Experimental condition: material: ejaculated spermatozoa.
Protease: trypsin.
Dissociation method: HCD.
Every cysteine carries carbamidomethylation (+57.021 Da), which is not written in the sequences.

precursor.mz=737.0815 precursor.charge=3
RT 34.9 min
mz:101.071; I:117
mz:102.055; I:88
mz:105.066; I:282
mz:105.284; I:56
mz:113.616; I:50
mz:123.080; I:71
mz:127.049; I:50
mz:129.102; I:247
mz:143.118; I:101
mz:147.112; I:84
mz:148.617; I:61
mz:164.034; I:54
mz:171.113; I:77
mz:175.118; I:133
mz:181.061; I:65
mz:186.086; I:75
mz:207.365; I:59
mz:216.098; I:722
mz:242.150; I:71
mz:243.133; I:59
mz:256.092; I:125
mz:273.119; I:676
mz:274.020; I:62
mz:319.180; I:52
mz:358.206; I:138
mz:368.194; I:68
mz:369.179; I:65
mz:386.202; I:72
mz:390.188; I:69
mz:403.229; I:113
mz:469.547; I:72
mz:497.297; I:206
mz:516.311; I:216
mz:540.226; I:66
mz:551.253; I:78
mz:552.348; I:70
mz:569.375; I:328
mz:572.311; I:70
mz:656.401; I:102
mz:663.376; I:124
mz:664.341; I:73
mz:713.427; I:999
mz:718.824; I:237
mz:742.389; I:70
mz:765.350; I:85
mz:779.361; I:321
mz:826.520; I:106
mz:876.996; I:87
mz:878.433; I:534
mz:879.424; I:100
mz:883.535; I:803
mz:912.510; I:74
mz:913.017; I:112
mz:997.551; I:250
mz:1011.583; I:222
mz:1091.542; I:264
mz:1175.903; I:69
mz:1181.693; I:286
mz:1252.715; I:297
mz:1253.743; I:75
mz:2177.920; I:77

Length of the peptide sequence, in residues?
23 residues long.

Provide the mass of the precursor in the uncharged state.
Mass (neutral) 2208.223 Da, computed as (m/z − 1.00728) × 3.

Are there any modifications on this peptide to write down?
No, none to report.

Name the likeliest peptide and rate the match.
SQGLASGEKVAGLQGLGSPALIR (99%)

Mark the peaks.
101.071 is Imm-Q, 102.055 is Imm-E, 143.118 is int(GL-28), 171.113 is int(GL), 175.118 is y1, 186.086 is int(QG), 216.098 is b2, 242.150 is int(LQ), 256.092 is b3-17, 273.119 is b3, 358.206 is a4, 368.194 is b4-18, 369.179 is b4-17, 386.202 is b4, 497.297 is y10-18(2+), 552.348 is y5-17, 569.375 is y5, 656.401 is y6, 713.427 is y7, 826.520 is y8, 876.996 is y18(2+), 883.535 is y9, 912.510 is y19(2+), 913.017 is y19(2+) 13C, 1011.583 is y10, 1181.693 is y12, 1252.715 is y13

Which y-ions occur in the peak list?
y1, y5, y6, y7, y8, y9, y10, y12, y13, y18 and y19.

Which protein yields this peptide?
Protein DDI1 homolog 1 (DDI1, Q8WTU0), residues 125 to 147.

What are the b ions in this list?
b2, b3 and b4.